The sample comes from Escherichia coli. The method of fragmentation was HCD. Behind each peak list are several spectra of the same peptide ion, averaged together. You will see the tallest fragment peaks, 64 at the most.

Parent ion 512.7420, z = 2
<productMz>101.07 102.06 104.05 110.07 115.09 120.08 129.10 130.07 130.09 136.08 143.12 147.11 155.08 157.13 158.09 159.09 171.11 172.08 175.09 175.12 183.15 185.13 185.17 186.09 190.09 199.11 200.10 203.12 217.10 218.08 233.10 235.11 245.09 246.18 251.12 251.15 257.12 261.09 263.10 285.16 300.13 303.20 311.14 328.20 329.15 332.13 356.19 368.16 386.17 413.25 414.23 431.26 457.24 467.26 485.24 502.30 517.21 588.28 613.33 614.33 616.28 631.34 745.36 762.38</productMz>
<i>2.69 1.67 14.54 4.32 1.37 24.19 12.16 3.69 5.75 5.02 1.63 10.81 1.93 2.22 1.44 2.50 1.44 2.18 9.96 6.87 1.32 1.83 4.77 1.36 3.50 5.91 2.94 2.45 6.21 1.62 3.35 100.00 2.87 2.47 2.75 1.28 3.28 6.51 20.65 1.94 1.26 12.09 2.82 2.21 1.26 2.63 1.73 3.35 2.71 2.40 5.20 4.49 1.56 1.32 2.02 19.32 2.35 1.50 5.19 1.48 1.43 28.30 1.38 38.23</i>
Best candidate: DFMEAQGVK
Probability: 0.99
Formula: C44H69N11O15S | Calculated monoisotopic mass: 1023.4695 Da | Explained intensity: 79%
Peak assignments:
  147.11 y1
  246.18 y2
  303.20 y3
  431.26 y4
  502.30 y5
  631.34 y6
  762.38 y7
  263.10 b2
  129.10 y1-H2O
  130.09 y1-NH3
  413.25 y4-H2O
  414.23 y4-NH3
  613.33 y6-H2O
  745.36 y7-NH3
  245.09 b2-H2O
  235.11 a2
  158.09 int. QG-CO
  186.09 int. QG
  200.10 int. AQ
  233.10 int. ME-CO
  257.12 int. AQG
  261.09 int. ME
  285.16 int. QGV
  311.14 int. EAQ-H2O
  329.15 int. EAQ
  332.13 int. MEA
  356.19 int. AQGV
  386.17 int. EAQG
  101.07 imm Q
  102.06 imm E
  104.05 imm M
  120.08 imm F
  614.33 y6-H2O M+1